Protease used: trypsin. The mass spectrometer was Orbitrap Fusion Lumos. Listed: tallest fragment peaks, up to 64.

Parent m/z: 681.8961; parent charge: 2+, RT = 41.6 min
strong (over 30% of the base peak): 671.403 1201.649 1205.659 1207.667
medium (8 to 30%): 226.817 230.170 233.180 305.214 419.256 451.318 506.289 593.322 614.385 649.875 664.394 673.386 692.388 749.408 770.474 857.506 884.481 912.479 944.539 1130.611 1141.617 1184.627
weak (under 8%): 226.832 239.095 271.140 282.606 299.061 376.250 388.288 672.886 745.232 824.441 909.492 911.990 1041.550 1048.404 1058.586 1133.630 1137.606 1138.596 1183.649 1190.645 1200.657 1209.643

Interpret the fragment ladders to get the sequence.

Precursor m/z 681.8961, charge 2+, neutral mass 1361.778 Da.

Here is the y series, read from the C-terminus and starting from water plus a proton (19.018):
y1 451.318: +432.300 = K(+304.21)
y2 614.385: +163.067 = Y
y3 671.403: +57.018 = G
y4 770.474: +99.071 = V
y5 857.506: +87.032 = S
y6 944.539: +87.033 = S
Difference between MH+ and the last y ion: 418.25 = N with the terminal +304.21

Beginning at a proton (1.007), read the b ions from the N-terminus:
b1 419.256: +418.249 = N with the terminal +304.21
b2 506.289: +87.033 = S
b3 593.322: +87.033 = S
b4 692.388: +99.066 = V
b5 749.408: +57.020 = G
b6 912.479: +163.071 = Y
Mass difference, last b ion to MH+ minus H2O: 432.30 = K(+304.21)

The peptide (+304.21)-NSSVGYK(+304.21) is the match, with a theoretical mass of 1361.780 Da.

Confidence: confident
Annotated peaks: {"y1 +K(+304.21)": 451.318, "y2 +Y": 614.385, "y3 +G": 671.403, "y4 +V": 770.474, "y5 +S": 857.506, "y6 +S": 944.539, "b1 +(+304.21)-N": 419.256, "b2 +S": 506.289, "b3 +S": 593.322, "b4 +V": 692.388, "b5 +G": 749.408, "b6 +Y": 912.479, "a4": 664.394, "a6": 884.481, "parent-18^2": 672.886, "parent-17^2": 673.386, "whole tag": 305.214}